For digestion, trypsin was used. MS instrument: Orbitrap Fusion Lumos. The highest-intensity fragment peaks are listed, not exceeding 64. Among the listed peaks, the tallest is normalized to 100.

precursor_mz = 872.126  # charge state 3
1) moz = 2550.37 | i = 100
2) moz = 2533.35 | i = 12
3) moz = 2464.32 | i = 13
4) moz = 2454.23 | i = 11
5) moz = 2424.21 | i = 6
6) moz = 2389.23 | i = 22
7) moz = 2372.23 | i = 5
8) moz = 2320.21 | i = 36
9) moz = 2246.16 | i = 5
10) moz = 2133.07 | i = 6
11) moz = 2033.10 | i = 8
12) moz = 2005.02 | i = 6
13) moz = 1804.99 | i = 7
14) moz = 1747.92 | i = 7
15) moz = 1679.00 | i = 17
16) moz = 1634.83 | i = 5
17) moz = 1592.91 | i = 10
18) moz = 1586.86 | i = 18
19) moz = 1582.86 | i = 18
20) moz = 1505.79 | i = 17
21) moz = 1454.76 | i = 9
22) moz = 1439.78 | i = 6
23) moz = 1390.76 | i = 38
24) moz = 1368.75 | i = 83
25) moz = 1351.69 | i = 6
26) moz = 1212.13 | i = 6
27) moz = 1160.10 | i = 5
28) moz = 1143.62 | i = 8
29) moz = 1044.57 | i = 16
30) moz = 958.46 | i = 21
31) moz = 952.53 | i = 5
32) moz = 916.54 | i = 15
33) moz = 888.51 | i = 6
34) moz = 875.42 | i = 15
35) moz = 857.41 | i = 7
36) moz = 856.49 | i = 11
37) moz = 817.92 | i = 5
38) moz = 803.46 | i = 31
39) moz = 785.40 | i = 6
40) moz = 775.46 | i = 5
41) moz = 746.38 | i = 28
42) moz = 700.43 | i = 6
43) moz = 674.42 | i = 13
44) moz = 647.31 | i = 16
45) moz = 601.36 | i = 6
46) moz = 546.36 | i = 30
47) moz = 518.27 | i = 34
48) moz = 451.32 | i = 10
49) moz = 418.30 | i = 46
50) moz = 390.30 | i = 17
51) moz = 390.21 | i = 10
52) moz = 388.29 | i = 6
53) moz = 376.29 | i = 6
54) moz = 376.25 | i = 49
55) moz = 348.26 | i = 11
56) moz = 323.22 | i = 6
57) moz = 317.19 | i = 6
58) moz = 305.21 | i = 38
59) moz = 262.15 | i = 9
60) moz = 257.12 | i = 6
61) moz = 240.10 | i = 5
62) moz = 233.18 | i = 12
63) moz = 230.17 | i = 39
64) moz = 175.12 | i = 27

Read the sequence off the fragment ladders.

Since the precursor at m/z 872.126 has charge 3+, its neutral mass is 2613.356 Da.

y fragments, read from the C-terminus, starting with one water and one proton (19.018):
y1 175.12: +156.10 = R
y2 262.15: +87.03 = S
y3 390.21: +128.06 = Q
y4 518.27: +128.06 = Q
y5 647.31: +129.04 = E
y6 746.38: +99.07 = V
y7 875.42: +129.04 = E
y9 1454.76: +579.34 = tentatively K(+304.21) + M(+15.99), order unknown
From the last y ion to the whole peptide (MH+): 1159.60 = a gap of unknown composition

b-ion series, N-terminus onward, starting at 1.007 (a proton):
b1 418.30: +417.29 = L/I with the terminal +304.21
b2 546.36: +128.06 = Q
b3 674.42: +128.06 = Q
b4 803.46: +129.04 = E
b5 916.54: +113.08 = L/I
b(n) 1592.91: +676.37 = a gap of unknown composition

Given the precursor mass, the b ion at 916.54 and the y ion at 1454.76 break bonds that are 244.07 apart: tentatively D + E, or M(+15.99) + P, order unknown
Given the precursor mass, the b ion at 1592.91 and the y ion at 1454.76 break bonds that are 432.30 apart: K(+304.21)
Given the precursor mass, the b ion at 1592.91 and the y ion at 875.42 break bonds that are 147.04 apart: M(+15.99)

Reading, N- to C-terminus: [TMTpro]-LQQEL(244.07 Da)K[TMTpro]M[Oxidation]EVEQQSR (unresolved stretches are given as masses). Leu and Ile weigh the same, so both are written L.

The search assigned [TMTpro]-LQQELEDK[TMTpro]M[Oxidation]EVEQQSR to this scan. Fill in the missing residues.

Gap 244.07 -> ED (244.070)
Its calculated mass is 2613.357 Da, and the precursor gives 2613.356.

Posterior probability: 0.99
Matched peaks: {"418.30": "b(1)", "305.21": "tag ion", "1390.76": "y(9)-CH4SO", "518.27": "y(4)", "803.46": "b(4)", "546.36": "b(2)", "746.38": "y(6)", "175.12": "y(1)", "958.46": "y(8)-CH4SO", "390.30": "a(1)", "1505.79": "y(10)-CH4SO", "647.31": "y(5)", "916.54": "b(5)", "875.42": "y(7)", "674.42": "b(3)", "390.21": "y(3)", "1592.91": "b(8)", "262.15": "y(2)", "1454.76": "y(9)", "2033.10": "b(12)-CH4SO", "1804.99": "b(10)-CH4SO", "857.41": "y(7)-H2O", "1747.92": "y(12)-CH4SO", "2005.02": "y(14)-CH4SO", "2133.07": "y(15)-CH4SO", "1212.13": "b(15)-NH3++", "785.40": "y(10)++", "775.46": "a(4)", "1634.83": "y(11)-CH4SO"}